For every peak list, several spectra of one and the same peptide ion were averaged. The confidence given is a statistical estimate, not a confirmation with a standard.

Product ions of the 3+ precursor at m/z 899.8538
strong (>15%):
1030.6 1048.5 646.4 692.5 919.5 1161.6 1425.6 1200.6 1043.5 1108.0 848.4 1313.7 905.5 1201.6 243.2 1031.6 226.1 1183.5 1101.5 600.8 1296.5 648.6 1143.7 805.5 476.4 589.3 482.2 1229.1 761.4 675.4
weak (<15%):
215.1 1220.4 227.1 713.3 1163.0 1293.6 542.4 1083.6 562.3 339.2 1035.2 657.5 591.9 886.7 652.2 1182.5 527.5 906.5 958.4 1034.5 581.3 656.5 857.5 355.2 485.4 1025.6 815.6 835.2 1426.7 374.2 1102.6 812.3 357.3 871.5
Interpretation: ETLPPHMVPVVLLQLPQLPL[Label:13C(6)]SANGK - 98%
Chemical formula: C118[13C]6H207N31O33S | Calculated monoisotopic mass: 2696.5395 Da | Explained intensity: 37% | Cleavages seen: 11 of 24 | Source protein: Enterobactin synthase component F (entF, P11454) | Protein positions: 928-952 | Species: Escherichia coli
Fragment assignments: 476.4 is y5, 692.5 is y7, 805.5 is y8, 1030.6 is y10, 1143.7 is y11, 848.4 is y16++, 675.4 is b6, 905.5 is b8, 1101.5 is b10, 1200.6 is b11, 600.8 is b11++, 1313.7 is b12, 657.5 is b12++, 1083.6 is b10-H2O, 906.5 is b8 iso1, 1031.6 is y10 iso1, 1102.6 is b10 iso1, 1201.6 is b11 iso1

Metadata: Taxon: Escherichia coli. Fragment ions were generated by HCD. Fragments were measured at unit resolution, so match them within 0.5 m/z.